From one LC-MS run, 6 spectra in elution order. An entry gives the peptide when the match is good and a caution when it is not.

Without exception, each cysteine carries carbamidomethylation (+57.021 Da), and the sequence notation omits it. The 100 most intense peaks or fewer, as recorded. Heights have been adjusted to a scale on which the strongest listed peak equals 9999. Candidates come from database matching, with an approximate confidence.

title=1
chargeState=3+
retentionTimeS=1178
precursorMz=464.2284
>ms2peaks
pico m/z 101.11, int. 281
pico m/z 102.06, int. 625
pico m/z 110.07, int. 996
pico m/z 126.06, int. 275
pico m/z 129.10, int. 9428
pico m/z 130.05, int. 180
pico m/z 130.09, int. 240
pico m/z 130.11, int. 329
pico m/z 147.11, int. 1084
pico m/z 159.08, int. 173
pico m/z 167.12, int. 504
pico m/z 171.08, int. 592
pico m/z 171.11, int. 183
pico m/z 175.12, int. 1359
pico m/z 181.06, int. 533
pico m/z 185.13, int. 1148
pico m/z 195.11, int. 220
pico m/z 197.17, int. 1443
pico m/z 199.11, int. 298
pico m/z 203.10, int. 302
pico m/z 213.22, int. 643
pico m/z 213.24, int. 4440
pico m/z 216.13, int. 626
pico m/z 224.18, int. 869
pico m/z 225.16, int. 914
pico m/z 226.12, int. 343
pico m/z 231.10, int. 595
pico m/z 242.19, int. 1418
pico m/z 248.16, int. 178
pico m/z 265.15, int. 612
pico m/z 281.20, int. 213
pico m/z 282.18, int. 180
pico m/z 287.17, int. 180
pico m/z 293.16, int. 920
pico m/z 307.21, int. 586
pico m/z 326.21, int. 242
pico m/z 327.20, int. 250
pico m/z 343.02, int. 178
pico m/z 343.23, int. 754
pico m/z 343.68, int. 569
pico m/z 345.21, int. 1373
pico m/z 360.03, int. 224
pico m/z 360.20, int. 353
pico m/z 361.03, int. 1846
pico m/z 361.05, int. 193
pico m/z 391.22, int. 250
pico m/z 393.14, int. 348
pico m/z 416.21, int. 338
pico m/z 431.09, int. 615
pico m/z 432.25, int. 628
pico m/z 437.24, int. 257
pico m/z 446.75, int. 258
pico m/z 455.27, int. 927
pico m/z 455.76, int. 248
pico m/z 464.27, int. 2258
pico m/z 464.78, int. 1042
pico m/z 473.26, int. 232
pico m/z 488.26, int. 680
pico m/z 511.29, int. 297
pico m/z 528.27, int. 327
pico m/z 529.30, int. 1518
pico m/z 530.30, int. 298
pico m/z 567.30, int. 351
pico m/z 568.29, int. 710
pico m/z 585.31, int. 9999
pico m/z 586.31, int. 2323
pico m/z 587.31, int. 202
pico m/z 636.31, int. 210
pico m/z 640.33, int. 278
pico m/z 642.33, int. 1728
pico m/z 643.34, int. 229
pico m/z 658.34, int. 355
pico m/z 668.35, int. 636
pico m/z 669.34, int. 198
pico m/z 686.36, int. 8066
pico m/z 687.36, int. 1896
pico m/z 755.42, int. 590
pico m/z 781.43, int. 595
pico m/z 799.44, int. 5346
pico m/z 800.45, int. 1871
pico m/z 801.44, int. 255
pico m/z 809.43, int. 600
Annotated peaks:
147.11 → y1
248.16 → y2
345.21 → y3
432.25 → y4
529.30 → y5
265.15 → y5^2
658.34 → y6
437.24 → y8^2
129.10 → y1-H2O
130.09 → y1-NH3
327.20 → y3-H2O
511.29 → y5-H2O
640.33 → y6-H2O
528.27 → y10-H2O^2
102.06 → a1
101.11 → imm. K
130.11 → y1-H2O M+1
530.30 → y5 M+1
Peptide: ESTEASKEPSPTK - fairly confident, 90%
Precursor mass error: +0.7 ppm
Observed mass: 1389.663 Da
Apparently also in the isolation window: KLTPQGQR [z=2] - y1 175.12, b2 242.19, b3 343.23, y3 360.20, y4 488.26, y5 585.31, y6 686.36, y7 799.44

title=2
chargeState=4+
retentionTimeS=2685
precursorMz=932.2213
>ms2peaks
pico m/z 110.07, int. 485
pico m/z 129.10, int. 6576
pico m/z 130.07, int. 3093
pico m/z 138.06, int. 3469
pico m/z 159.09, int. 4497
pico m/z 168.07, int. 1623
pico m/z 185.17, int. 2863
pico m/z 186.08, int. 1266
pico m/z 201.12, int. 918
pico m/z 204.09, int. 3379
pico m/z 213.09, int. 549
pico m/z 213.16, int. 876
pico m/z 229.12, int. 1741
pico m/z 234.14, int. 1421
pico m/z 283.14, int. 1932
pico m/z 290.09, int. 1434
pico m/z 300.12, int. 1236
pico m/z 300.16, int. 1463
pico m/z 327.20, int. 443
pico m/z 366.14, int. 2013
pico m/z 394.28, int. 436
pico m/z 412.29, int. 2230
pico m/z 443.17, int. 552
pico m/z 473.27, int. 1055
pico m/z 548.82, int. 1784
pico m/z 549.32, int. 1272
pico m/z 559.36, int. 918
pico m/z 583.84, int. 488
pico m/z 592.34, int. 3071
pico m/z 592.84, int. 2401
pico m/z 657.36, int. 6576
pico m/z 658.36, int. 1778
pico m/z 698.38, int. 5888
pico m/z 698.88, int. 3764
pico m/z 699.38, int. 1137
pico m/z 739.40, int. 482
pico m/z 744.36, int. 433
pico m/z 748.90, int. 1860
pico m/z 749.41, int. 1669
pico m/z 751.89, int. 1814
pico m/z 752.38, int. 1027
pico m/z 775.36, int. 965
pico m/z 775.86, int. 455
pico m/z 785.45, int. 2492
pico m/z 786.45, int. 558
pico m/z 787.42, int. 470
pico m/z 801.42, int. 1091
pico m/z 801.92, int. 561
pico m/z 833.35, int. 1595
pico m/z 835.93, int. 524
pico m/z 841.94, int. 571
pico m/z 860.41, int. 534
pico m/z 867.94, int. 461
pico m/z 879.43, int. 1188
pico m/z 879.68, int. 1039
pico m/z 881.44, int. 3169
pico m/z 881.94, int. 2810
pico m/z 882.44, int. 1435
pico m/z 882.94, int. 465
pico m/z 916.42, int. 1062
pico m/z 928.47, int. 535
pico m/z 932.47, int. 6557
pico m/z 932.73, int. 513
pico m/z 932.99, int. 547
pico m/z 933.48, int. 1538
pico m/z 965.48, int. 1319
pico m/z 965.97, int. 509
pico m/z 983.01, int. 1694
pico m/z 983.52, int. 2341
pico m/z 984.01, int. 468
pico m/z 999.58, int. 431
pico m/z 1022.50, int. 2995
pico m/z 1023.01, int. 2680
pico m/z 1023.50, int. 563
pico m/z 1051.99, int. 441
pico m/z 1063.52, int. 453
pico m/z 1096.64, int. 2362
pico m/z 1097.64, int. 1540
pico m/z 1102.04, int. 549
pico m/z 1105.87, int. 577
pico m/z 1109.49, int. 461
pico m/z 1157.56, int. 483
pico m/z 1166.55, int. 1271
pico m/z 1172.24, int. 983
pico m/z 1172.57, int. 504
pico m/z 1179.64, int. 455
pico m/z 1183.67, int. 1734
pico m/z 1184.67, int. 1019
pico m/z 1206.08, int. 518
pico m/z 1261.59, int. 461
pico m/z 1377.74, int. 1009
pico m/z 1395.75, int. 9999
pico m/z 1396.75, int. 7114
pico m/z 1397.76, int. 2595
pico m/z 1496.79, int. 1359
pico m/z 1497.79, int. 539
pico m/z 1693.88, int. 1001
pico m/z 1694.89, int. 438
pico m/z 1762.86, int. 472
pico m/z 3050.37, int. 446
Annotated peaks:
234.14 → y2
473.27 → y5
657.36 → y7
785.45 → y8
999.58 → y10
1096.64 → y11
548.82 → y11^2
1183.67 → y12
592.34 → y12^2
1395.75 → y14
698.38 → y14^2
1496.79 → y15
748.90 → y15^2
841.94 → y16^2
983.01 → y19^2
213.16 → b2
412.29 → b4
559.36 → b5
1179.64 → b10
751.89 → b13^2
801.42 → b14^2
881.44 → b15^2
965.48 → b17^2
1022.50 → b18^2
129.10 → y1-H2O
1377.74 → y14-H2O
394.28 → b4-H2O
1157.56 → b20-NH3^2
1206.08 → b21-NH3^2
185.17 → a2
201.12 → int VE-CO
213.09 → int PD
229.12 → int VE
283.14 → int PAN
300.12 → int PDS
443.17 → int CPAN
110.07 → imm. H
159.09 → imm. W
549.32 → y11^2 M+1
592.84 → y12^2 M+1
658.36 → y7 M+1
698.88 → y14^2 M+1
699.38 → y14^2 M+2
749.41 → y15^2 M+1
752.38 → b13^2 M+1
786.45 → y8 M+1
801.92 → b14^2 M+1
881.94 → b15^2 M+1
882.44 → b15^2 M+2
882.94 → b15^2 M+3
983.52 → y19^2 M+1
984.01 → y19^2 M+2
1023.01 → b18^2 M+1
1023.50 → b18^2 M+2
1097.64 → y11 M+1
1184.67 → y12 M+1
1396.75 → y14 M+1
1397.76 → y14 M+2
1497.79 → y15 M+1
Peptide: LVKAFQYVETHGEVCPANWTPDSPTIKPSPAASK - confident, 99%
Precursor mass error: +0.0 ppm
Observed mass: 3724.856 Da

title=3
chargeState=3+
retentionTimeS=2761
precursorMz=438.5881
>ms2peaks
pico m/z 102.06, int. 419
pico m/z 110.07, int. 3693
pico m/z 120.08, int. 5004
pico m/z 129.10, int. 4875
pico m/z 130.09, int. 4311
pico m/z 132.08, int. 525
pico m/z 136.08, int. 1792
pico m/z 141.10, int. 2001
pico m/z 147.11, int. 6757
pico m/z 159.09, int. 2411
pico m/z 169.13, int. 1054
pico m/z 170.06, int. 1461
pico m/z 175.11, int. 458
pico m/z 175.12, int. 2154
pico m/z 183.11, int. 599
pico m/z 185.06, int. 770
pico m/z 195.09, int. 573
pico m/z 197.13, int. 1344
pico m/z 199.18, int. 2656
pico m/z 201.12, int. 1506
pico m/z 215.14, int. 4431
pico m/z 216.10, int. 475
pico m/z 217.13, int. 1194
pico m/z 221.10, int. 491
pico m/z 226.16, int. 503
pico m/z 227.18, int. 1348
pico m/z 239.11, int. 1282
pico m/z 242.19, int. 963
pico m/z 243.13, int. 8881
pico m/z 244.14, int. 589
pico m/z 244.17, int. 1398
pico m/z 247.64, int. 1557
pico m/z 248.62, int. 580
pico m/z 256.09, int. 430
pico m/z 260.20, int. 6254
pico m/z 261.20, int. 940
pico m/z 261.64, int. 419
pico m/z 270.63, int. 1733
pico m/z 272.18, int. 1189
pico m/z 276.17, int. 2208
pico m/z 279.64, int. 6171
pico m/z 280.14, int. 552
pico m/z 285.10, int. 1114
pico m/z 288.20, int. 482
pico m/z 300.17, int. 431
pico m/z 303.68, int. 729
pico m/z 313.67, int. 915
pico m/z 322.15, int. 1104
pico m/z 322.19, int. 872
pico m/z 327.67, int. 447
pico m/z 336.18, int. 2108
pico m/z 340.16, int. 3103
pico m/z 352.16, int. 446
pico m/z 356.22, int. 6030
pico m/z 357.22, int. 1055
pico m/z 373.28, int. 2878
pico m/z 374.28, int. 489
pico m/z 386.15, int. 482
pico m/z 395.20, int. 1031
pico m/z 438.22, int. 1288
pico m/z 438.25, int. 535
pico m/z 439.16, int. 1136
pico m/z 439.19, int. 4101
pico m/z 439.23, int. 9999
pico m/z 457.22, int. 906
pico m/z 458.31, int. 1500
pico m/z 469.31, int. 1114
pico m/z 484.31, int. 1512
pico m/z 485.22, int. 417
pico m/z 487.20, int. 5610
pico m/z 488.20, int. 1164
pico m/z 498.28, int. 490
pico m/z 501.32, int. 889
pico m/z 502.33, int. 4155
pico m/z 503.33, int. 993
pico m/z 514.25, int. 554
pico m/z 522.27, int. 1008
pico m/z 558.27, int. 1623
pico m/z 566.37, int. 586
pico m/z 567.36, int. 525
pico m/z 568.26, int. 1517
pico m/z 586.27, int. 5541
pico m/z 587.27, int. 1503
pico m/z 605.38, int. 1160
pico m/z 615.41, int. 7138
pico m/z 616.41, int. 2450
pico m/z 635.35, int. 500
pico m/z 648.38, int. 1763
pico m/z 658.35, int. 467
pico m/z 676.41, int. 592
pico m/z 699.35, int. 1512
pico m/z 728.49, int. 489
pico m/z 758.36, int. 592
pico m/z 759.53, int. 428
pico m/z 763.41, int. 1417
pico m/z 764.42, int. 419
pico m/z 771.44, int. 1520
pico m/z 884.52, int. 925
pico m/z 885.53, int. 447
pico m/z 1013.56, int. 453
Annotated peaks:
147.11 → y1
260.20 → y2
373.28 → y3
502.33 → y4
615.41 → y5
728.49 → y6
340.16 → b3
487.20 → b4
586.27 → b5
699.35 → b6
129.10 → y1-H2O
130.09 → y1-NH3
242.19 → y2-H2O
484.31 → y4-H2O
322.15 → b3-H2O
522.27 → b5-CH4SO
568.26 → b5-H2O
635.35 → b6-CH4SO
175.11 → a2
558.27 → a5
356.22 → int LLE
386.15 → int THM(+15.99)
485.22 → int THM(+15.99)V
102.06 → imm. E
110.07 → imm. H
261.20 → y2 M+1
357.22 → int LLE M+1
374.28 → y3 M+1
488.20 → b4 M+1
503.33 → y4 M+1
587.27 → b5 M+1
616.41 → y5 M+1
Peptide: TTHM(+15.99)VLLEIIK - confident, 99%
Precursor mass error: +0.0 ppm
Observed mass: 1312.742 Da

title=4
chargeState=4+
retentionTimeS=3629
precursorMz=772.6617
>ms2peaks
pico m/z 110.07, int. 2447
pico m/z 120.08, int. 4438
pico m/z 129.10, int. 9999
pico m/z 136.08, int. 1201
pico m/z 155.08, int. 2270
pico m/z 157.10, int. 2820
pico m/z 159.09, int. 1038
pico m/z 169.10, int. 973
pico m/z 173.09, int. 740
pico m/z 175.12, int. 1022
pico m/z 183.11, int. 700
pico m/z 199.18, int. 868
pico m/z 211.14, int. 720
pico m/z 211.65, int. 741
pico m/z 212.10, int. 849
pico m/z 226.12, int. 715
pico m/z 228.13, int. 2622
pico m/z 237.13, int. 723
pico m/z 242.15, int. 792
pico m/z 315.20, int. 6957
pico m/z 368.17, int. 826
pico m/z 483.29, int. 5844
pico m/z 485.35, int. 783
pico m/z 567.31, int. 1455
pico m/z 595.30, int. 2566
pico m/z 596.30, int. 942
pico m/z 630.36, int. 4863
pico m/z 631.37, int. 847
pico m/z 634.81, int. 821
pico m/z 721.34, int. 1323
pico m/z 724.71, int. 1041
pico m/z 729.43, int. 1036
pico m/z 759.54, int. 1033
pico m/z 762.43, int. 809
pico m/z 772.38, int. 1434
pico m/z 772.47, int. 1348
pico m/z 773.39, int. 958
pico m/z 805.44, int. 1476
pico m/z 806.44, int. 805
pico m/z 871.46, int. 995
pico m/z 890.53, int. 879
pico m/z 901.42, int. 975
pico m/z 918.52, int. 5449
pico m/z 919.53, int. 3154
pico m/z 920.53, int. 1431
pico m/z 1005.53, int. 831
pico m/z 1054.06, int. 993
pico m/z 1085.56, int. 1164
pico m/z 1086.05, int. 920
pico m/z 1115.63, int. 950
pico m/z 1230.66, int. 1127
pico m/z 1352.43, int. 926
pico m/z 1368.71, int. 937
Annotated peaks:
315.20 → y3
483.29 → y5
242.15 → y5^2
630.36 → y6
729.43 → y7
1115.63 → y10
1230.66 → y11
1085.56 → y20^2
157.10 → b2
228.13 → b3
595.30 → b6
805.44 → b8
918.52 → b9
129.10 → a2
567.31 → a6
890.53 → a9
155.08 → int PG
169.10 → int PA
211.14 → int PL
237.13 → int VH
368.17 → int MVH
110.07 → imm. H
120.08 → imm. F
596.30 → b6 M+1
806.44 → b8 M+1
919.53 → b9 M+1
920.53 → b9 M+2
Peptide: GVAMVHPLLPGSSTIM(+15.99)IHDLCLVFPAPAK - fairly confident, 90%
Precursor mass error: +1.9 ppm
Observed mass: 3086.618 Da

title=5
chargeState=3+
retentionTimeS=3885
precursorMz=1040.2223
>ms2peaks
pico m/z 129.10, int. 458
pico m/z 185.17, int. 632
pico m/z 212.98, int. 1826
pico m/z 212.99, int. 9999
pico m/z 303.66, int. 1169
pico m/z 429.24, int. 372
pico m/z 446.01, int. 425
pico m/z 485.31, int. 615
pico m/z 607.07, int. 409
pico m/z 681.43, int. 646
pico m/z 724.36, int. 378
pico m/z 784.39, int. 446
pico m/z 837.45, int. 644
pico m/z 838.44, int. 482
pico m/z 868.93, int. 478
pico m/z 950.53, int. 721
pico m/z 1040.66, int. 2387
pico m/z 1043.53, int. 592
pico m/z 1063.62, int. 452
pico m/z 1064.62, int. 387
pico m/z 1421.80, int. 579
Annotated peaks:
724.36 → y6
837.45 → y7
950.53 → y8
1063.62 → y9
1421.80 → y13
429.24 → b4
784.39 → b15-NH3^2
185.17 → a2
1064.62 → y9 M+1
Peptide: VLTDIKADKDQANDGLSSALLILYLDSAR - tentative, 60%
Observed mass: 3117.645 Da

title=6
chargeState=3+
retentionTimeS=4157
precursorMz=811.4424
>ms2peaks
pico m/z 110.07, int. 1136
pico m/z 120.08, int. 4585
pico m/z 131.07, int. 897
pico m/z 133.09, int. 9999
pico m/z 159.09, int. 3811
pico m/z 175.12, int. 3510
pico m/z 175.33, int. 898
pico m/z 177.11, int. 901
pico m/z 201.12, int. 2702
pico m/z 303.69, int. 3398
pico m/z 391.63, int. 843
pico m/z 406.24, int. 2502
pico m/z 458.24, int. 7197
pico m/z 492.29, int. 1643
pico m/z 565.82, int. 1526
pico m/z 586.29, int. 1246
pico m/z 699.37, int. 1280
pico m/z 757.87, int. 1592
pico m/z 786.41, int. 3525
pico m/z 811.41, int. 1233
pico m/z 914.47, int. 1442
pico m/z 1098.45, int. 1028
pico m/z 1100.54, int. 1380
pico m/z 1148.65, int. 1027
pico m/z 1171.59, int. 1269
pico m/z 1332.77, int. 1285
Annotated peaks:
175.12 → y1
458.24 → y4
586.29 → y5
699.37 → y6
786.41 → y7
914.47 → y8
1100.54 → y9
1171.59 → y10
1148.65 → b11
1332.77 → b13
406.24 → b8-H2O^2
492.29 → b10-H2O^2
565.82 → b11-H2O^2
201.12 → int SL
110.07 → imm. H
120.08 → imm. F
159.09 → imm. W
Peptide: HPLPVITAATFLAWQSLQPADR - fairly confident, 90%
Precursor mass error: +1.7 ppm
Observed mass: 2431.305 Da

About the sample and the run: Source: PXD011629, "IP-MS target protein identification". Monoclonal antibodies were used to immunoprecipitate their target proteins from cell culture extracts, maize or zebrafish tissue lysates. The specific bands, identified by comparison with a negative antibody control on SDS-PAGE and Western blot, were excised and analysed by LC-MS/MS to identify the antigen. Sample conditions: material: SDS-PAGE gel band of immunoprecipitate; treatment: immunoprecipitation with monoclonal antibody; extract: antibody pull-down, in-gel digest. Digestion protease: trypsin. Fragmentation = HCD.